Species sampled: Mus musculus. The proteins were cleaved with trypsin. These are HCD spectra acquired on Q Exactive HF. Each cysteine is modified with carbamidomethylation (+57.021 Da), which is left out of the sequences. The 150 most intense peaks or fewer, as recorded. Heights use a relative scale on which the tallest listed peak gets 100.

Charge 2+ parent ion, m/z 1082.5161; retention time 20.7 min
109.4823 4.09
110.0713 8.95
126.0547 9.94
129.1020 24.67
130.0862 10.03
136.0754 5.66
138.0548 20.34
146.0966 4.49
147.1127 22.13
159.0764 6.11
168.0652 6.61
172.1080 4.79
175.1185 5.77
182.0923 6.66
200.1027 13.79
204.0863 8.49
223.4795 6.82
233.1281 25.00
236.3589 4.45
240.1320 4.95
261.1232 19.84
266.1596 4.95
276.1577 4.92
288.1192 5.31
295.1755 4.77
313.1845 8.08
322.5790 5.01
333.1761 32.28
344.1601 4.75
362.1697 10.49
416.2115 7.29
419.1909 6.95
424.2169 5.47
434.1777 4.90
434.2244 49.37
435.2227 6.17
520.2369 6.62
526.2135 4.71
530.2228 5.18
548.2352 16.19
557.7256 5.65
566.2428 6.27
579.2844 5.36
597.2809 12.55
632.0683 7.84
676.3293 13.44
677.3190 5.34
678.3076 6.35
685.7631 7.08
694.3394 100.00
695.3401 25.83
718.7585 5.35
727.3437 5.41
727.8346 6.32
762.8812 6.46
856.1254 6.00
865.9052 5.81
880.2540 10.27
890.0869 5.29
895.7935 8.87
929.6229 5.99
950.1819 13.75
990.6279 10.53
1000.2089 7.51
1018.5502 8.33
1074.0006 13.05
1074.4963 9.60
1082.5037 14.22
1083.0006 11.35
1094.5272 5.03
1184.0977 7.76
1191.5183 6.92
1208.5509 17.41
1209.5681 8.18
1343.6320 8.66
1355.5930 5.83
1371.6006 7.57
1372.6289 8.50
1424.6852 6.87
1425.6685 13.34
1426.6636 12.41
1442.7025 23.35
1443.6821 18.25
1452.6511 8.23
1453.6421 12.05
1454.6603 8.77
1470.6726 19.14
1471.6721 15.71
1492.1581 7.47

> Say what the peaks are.
| m/z | ion |
|---|---|
| 147.11 | y1 +K |
| 276.16 | y2 +E |
| 333.18 | y3 +G |
| 434.22 | y4 +T |
| 597.28 | y5 +Y |
| 694.34 | y6 +P |
| 200.10 | b2 +QA |
| 313.18 | b3 +L |
| 579.28 | b5 +EH |
| 1208.55 | b10 |
| 1371.60 | b11 +Y |
| 1470.67 | b12 +V |
| 865.91 | b14++ +PY |
| 129.10 | y1-H2O |
| 130.09 | y1-NH3 |
| 416.21 | y4-H2O |
| 676.33 | y6-H2O |
| 677.32 | y6-NH3 |
| 182.09 | b2-H2O |
| 295.18 | b3-H2O |
| 424.22 | b4-H2O |
| 1191.52 | b10-NH3 |
| 1453.64 | b12-NH3 |
| 727.34 | b12-NH3++ |
| 172.11 | a2 |
| 1343.63 | a11 |
| 1442.70 | a12 |
| 1074.00 | p-NH3++ |
| 159.08 | int. TG |
| 233.13 | int. PY-CO |
| 261.12 | int. PY |
| 266.16 | int. HK |
| 288.12 | int. TGE |
| 344.16 | int. PYT-H2O |
| 362.17 | int. PYT |
| 419.19 | int. PYTG |
| 548.24 | int. PYTGE |
| 110.07 | H immonium |
| 136.08 | Y immonium |
| 695.34 | y6 isotope |
| 1074.50 | p-NH3++ isotope |
| 1471.67 | b12 isotope |

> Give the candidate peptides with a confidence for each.
QALEHKDRDDYVPYTGEK - secure, 99%

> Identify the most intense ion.
m/z 694.3394 represents y6, namely the last 6 residues (PYTGEK), charge 1+.

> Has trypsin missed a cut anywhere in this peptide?
Yes; the enzyme missed 2, after K6 and R8.

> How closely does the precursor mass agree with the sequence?
The m/z calculates to 1082.5189, so the error is -2.6 ppm.